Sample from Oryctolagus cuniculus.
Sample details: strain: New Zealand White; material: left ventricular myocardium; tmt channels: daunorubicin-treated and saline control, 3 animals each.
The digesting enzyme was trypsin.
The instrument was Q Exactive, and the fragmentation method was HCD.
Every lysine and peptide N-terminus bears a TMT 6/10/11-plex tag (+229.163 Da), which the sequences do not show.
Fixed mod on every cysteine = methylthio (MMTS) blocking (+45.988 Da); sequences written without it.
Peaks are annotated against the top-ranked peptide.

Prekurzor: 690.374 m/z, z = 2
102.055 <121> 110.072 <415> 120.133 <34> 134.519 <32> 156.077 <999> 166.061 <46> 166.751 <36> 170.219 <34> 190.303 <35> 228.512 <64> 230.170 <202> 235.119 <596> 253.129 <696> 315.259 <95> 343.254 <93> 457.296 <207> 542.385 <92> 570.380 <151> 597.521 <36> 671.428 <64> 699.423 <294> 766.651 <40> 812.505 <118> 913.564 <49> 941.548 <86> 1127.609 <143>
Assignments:
- y1, 156.077
- y2, 253.129
- b1, 343.254
- b2, 457.296
- b3, 570.380
- b4, 699.423
- b5, 812.505
- b6, 941.548
- b8, 1127.609
- y2-H2O, 235.119
- a1, 315.259
- a3, 542.385
- a4, 671.428
- E immonium, 102.055
- H immonium, 110.072
- intact tag, 230.170
Peptide candidates:
- LNIELEADPH, firm
Mods: only the fixed ones; Formula: C58[13C]4H99N14[15N]O20; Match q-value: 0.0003; Stretches of unproven order: A7-D8